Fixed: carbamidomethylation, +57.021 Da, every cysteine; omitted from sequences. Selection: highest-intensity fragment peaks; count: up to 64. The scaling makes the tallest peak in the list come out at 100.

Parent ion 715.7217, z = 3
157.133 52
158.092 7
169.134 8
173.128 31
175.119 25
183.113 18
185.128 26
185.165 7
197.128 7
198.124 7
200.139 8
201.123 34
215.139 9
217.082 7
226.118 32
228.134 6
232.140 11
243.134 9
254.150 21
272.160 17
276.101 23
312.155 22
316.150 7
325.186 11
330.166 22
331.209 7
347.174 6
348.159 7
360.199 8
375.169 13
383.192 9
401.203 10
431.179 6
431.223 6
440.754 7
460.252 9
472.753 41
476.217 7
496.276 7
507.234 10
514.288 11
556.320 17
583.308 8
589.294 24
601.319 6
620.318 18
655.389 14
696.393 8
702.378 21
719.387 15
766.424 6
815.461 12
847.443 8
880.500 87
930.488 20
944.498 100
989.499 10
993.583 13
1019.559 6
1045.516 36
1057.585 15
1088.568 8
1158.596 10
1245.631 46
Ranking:
#1 LSELASIM[Oxidation]QVLPQVLM[Oxidation]NAR: confident, 98%
Elemental formula: C92H161N25O29S2
Share of listed intensity explained: 56%
Protein: Phosphoglucosamine mutase (glmM, A3DEL6)
Residues: 360-378
Organism: Acetivibrio thermocellus
Interpreted peaks:
y1: 175.119
y3: 360.199
y4: 507.234
y5: 620.318
y6: 719.387
y7: 847.443
y8: 944.498
y8++: 472.753
y9: 1057.585
b2: 201.123
b3: 330.166
b5: 514.288
b6: 601.319
b9: 989.499
b10: 1088.568
y1-NH3: 158.092
y5-CH4SO: 556.320
y6-CH4SO: 655.389
y8-CH4SO: 880.500
y8-CH4SO++: 440.754
y9-CH4SO: 993.583
b2-H2O: 183.113
b3-H2O: 312.155
b5-H2O: 496.276
b6-H2O: 583.308
b7-H2O: 696.393
a2: 173.128
int PQV: 325.186
int SIM[Oxidation]: 348.159
int M[Oxidation]QV: 375.169
int SELA: 401.203
int SIM[Oxidation]Q: 476.217
Probably co-isolated: AISLDDLLEEVGR, charge 2, m/z 715.38; its peaks: b2 185.128, y2 232.140, b3 272.160, y3 331.209, y4 460.252, y5 589.294, y6 702.378, y7 815.461, y8 930.488, y9 1045.516, y10 1158.596, y11 1245.631

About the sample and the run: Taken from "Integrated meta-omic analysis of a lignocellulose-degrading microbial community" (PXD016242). Conditions of this sample: organism: SEM1b microbial consortium (Ruminiclostridium thermocellum, Coprothermobacter proteolyticus, Methanothermobacter thermautotrophicus and others); material: cells from culture; medium: spruce cellulose medium; time: 23 h. The proteins had been digested by trypsin. Peptides were fragmented with HCD and the spectra were recorded on Q Exactive.